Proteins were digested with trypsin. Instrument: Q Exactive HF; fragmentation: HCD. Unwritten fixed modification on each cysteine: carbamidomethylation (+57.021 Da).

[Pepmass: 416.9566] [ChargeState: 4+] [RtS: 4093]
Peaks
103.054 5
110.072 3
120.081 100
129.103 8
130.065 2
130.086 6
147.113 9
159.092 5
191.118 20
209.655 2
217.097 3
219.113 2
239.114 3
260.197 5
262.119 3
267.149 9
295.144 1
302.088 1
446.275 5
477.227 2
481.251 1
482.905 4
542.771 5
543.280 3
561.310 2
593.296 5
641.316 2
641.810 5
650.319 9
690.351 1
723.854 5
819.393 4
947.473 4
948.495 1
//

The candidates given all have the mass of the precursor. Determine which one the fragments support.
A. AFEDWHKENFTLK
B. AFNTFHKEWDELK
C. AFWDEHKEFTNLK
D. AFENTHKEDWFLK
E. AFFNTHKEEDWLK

E
Matched fragment ions of the b and y series: 5 for A, 9 for B, 5 for C, 5 for D and 13 for E.

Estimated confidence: 99%
Assignments: imm H (110.072), imm F (120.081), y1-H2O (129.103), y1-NH3 (130.086), y1 (147.113), imm W (159.092), a2 (191.118), b2 (219.113), TH internal (239.114), y2 (260.197), FN internal (262.119), FF-CO internal (267.149), FF internal (295.144), y3 (446.275), NTHK internal (481.251), y11^3 (482.905), y8^2 (542.771), y4 (561.310), y9^2 (593.296), y10-H2O^2 (641.316), y10-NH3^2 (641.810), y10^2 (650.319), y5 (690.351), y11^2 (723.854), y6 (819.393), y7 (947.473)